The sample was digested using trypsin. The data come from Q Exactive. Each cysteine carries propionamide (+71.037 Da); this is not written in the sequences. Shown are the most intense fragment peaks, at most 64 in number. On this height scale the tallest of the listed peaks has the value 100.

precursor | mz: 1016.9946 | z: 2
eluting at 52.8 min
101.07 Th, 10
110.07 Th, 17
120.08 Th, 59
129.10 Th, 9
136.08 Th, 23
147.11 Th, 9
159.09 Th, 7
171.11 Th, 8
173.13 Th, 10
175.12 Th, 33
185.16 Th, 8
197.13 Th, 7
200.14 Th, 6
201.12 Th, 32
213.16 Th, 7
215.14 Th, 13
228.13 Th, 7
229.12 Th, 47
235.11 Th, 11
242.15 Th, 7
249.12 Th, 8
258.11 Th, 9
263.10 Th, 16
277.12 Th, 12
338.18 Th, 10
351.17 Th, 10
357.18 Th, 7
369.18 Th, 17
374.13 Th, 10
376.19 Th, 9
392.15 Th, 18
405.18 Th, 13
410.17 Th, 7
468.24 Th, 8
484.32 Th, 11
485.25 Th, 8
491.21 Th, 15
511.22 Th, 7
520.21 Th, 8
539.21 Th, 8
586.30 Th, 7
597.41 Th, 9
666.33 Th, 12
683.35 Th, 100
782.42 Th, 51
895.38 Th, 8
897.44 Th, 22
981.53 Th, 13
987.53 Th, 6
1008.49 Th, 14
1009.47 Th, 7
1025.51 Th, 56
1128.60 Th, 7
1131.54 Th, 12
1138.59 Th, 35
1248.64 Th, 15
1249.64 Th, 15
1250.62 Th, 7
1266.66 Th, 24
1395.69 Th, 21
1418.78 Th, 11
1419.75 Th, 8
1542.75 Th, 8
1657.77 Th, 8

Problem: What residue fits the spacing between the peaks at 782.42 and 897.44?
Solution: Observed 115.02, residue mass 115.03, matched to aspartate (D).

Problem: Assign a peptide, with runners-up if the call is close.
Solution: VEFDFEQIQDVPTFYR
Confidence in the match: 0.90

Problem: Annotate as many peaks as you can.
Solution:
imm Q	101.07
imm F	120.08
imm Y	136.08
y1	175.12
internal-VP	197.13
a2	201.12
b2	229.12
internal-FD-CO	235.11
internal-QI	242.15
internal-TF	249.12
internal-EQ	258.11
internal-FD	263.10
internal-EF	277.12
y2	338.18
internal-IQD	357.18
internal-EFD-H2O	374.13
b3	376.19
internal-EFD	392.15
internal-FEQ	405.18
internal-FDF	410.17
y3	485.25
b4	491.21
internal-DFEQ	520.21
internal-EFDF	539.21
y4	586.30
y5-NH3	666.33
y5	683.35
y6	782.42
b7	895.38
y7	897.44
b8	1008.49
y8	1025.51
y9	1138.59
y10-H2O	1248.64
y10-NH3	1249.64
y10	1266.66
y11	1395.69
y12	1542.75
y13	1657.77

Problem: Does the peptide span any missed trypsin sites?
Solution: No missed sites.

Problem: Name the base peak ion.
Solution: The identity of the m/z 683.35 peak is y5: the last 5 residues (PTFYR), charge 1+.

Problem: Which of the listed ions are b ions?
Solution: b2, b3, b4, b7 and b8.

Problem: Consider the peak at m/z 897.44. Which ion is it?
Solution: Assignment for m/z 897.44: y7, i.e. the last 7 residues (DVPTFYR), charge 1+.